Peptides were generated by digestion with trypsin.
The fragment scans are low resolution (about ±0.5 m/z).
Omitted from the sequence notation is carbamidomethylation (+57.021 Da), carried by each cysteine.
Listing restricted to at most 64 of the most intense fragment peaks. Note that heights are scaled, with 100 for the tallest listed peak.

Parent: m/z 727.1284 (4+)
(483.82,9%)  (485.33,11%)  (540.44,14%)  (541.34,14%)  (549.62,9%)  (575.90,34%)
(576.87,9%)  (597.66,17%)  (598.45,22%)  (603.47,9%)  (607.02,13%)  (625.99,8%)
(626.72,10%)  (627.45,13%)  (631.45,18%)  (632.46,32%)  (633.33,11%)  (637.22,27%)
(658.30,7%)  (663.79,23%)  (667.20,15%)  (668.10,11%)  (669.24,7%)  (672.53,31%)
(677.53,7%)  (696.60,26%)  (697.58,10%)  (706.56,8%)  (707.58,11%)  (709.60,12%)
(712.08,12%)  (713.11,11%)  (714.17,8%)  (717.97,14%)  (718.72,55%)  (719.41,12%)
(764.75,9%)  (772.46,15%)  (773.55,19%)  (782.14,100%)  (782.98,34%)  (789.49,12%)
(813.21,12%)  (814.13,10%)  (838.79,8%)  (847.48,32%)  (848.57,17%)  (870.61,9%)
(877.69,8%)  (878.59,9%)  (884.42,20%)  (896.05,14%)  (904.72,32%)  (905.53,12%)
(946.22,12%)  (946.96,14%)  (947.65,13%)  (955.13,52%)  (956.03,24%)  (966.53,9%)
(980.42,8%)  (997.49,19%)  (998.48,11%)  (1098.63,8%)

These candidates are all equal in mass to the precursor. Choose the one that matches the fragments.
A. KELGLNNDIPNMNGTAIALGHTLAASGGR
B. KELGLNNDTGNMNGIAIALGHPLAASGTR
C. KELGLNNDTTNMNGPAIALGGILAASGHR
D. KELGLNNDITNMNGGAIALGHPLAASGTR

It is D, KELGLNNDITNMNGGAIALGHPLAASGTR. b and y ions matched: 9 for A, 15 for B, 6 for C and 26 for D.

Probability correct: 99%
What each peak is: 483.82 y16^3+ or y10^2+ | 541.34 b5 | 575.90 y12^2+ | 607.02 b11^2+ | 632.46 y13^2+ | 658.30 y7-17 | 672.53 b12^2+ | 696.60 y15^2+ | 772.46 y8 | 782.14 y17^2+ | 847.48 y18^2+ | 878.59 b17^2+ | 884.42 b8 | 904.72 y19^2+ | 955.13 y20^2+ | 966.53 y10 | 997.49 b9 | 998.48 b9 iso1 | 1098.63 b10